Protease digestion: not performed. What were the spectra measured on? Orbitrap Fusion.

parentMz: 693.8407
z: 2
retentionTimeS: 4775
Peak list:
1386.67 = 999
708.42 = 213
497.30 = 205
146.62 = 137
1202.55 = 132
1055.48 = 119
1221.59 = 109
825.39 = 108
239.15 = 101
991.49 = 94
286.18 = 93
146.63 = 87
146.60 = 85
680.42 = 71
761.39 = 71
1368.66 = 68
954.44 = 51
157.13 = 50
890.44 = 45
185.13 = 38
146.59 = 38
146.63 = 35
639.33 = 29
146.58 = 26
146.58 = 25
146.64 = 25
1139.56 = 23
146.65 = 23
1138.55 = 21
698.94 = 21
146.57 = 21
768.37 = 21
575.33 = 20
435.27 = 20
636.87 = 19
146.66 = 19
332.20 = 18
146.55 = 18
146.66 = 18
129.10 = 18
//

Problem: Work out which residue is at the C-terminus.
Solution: Phenylalanine (F)

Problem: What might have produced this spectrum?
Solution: ALFTEGEGM[+15.9949]LRF [almost certain, 99%]

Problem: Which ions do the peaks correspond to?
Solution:
157.13: a2
185.13: b2
332.20: b3
435.27: y3
575.33: y5-CH4SO
639.33: y5
761.39: y7-CH4SO
768.37: y6
825.39: y7
890.44: y8-CH4SO
954.44: y8
991.49: y9-CH4SO
1055.48: y9
1138.55: y10-CH4SO
1139.56: y10-CH4SO iso1
1202.55: y10
1221.59: b11
1386.67: prec

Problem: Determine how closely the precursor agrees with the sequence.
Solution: Calc. m/z 693.8397, error +1.4 ppm.